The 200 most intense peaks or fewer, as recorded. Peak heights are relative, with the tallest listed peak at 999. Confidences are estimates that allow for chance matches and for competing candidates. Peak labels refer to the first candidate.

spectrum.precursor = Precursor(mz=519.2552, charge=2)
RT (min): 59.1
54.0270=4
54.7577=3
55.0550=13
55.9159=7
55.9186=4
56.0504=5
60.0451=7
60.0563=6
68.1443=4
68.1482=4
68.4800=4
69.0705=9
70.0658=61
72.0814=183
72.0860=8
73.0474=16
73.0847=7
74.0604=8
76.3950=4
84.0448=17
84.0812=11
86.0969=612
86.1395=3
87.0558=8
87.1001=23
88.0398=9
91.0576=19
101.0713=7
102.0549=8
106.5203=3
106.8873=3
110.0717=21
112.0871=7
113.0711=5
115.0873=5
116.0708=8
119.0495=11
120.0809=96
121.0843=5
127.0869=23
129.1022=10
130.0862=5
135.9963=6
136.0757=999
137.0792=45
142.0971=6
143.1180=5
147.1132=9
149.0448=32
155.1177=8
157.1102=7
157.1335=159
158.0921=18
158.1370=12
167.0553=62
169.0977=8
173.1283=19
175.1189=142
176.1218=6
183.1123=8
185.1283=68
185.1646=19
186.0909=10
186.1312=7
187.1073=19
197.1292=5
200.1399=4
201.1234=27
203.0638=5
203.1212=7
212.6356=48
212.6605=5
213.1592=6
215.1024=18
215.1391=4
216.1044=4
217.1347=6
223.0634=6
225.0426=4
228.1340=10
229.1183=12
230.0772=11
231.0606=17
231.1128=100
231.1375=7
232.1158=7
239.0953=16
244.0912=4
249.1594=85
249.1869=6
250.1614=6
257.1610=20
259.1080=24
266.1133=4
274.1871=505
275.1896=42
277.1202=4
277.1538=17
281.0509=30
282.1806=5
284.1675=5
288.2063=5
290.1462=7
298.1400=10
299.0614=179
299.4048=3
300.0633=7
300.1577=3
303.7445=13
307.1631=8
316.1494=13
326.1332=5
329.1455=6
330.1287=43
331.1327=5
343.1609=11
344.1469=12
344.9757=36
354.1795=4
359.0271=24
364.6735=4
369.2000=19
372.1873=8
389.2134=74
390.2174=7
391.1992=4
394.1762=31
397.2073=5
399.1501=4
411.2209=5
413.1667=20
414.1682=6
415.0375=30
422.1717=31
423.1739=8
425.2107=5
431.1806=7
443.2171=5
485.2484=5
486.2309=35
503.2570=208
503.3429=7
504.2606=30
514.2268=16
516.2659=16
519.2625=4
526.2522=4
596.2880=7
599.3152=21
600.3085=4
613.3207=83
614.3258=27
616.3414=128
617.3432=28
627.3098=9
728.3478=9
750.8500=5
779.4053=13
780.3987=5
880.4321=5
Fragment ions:
175.1189 → y1
274.1871 → y2
389.2134 → y3
503.2570 → y4
616.3414 → y5
779.4053 → y6
259.1080 → b2
422.1717 → b3
157.1102 → y1-H2O
158.0921 → y1-NH3
257.1610 → y2-NH3
372.1873 → y3-NH3
485.2484 → y4-H2O
486.2309 → y4-NH3
599.3152 → y5-NH3
300.1577 → y5-NH3++
84.0448 → a1
231.1128 → a2
394.1762 → a3
187.1073 → internal-DV-CO
200.1399 → internal-LN-CO
215.1024 → internal-DV
228.1340 → internal-LN
230.0772 → internal-ND
249.1594 → internal-YL-CO
277.1538 → internal-YL
329.1455 → internal-NDV
343.1609 → internal-LND
391.1992 → internal-YLN
72.0814 → immonium V
86.0969 → immonium L/I
87.0558 → immonium N
88.0398 → immonium D
101.0713 → immonium Q
112.0871 → immonium R-NH3
120.0809 → immonium F
136.0757 → immonium Y
73.0847 → immonium V isotope
87.1001 → immonium L/I isotope
121.0843 → immonium F isotope
137.0792 → immonium Y isotope
176.1218 → y1 isotope
216.1044 → internal-DV isotope
232.1158 → a2 isotope
250.1614 → internal-YL-CO isotope
275.1896 → y2 isotope
390.2174 → y3 isotope
423.1739 → b3 isotope
504.2606 → y4 isotope
617.3432 → y5 isotope
Rank 1: (-17.03)-QFYLNDVR, 0.99
Share of listed intensity explained: 69%
Bond coverage: 6 of 7
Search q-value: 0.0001
Source protein: Phenylalanine--tRNA ligase alpha subunit (pheS, A0A3F3HGZ0)
Position in protein: 332-339
Taxon: Fructobacillus tropaeoli
Observed mass: 1036.496 Da
Order not fixed by the main ion series: Q1-F2
Further peaks fit a co-eluting peptide: ALVDDLSIDPFGHR, charge 3, m/z 518.94; its peaks: b2 185.1283, y3 369.2000, y4 516.2659, y5 613.3207, y6 728.3478

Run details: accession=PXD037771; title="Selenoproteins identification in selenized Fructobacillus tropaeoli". The sample was prepared from Fructobacillus tropaeoli. The sample: strain: CRL 2034; material: cell-free extract; medium: MRSf; time: 24 h growth; extract: size-exclusion chromatography selenium peak fraction, trypsin digest. The peptides result from digestion with trypsin. Precursors were fragmented using HCD; instrument: Q Exactive HF.